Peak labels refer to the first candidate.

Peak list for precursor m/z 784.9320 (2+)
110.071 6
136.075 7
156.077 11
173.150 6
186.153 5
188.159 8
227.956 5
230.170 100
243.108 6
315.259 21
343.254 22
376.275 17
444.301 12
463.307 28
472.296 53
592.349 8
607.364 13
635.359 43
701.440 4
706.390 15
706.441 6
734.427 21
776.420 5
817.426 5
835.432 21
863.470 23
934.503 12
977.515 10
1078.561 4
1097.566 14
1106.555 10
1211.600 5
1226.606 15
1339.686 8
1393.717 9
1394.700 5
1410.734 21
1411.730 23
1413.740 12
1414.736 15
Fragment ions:
y1 +K(+229.16)	376.275
y2 +S	463.307
y3 +E	592.349
y4 +N	706.390
y5 +E	835.432
y6 +V	934.503
y7 +Y	1097.566
y8 +E	1226.606
b1 +(+229.16)-L	343.254
b2 +E	472.296
b3 +Y	635.359
b4 +V	734.427
b5 +E	863.470
b6 +N	977.515
b7 +E	1106.555
y5-H2O	817.426
a1	315.259
a2	444.301
a3	607.364
a7	1078.561
prec-NH3(2+)	776.420
Imm-Y	136.075
cleaved tag	230.170
Ranking:
1. (+229.16)-LEYVENESK(+229.16) [0.99]
Modified residues: a TMT 6/10/11-plex tag on the N-terminus and a TMT 6/10/11-plex tag on K9
Chemical formula: C64[13C]8H115N13[15N]2O23
Error: -0.3 ppm
Intensity explained: 76%
Protein: Eukaryotic translation initiation factor 4G1, isoform B (eIF4G1, A8DZ29)
Location: 1744-1752
Protein's organism: Drosophila melanogaster
Order taken from the database: none

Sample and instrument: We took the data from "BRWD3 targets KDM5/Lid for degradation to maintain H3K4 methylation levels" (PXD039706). The sample was obtained from Drosophila melanogaster. Conditions of this sample: material: embryos; time: 18-24 h after egg laying; extract: anti-HA immunoprecipitation; mixed conditions: BRWD3-HA IP and Oregon-R control IP, 3 replicates each. The sample was digested using trypsin. The spectra come from Orbitrap Fusion, and fragmentation was by HCD.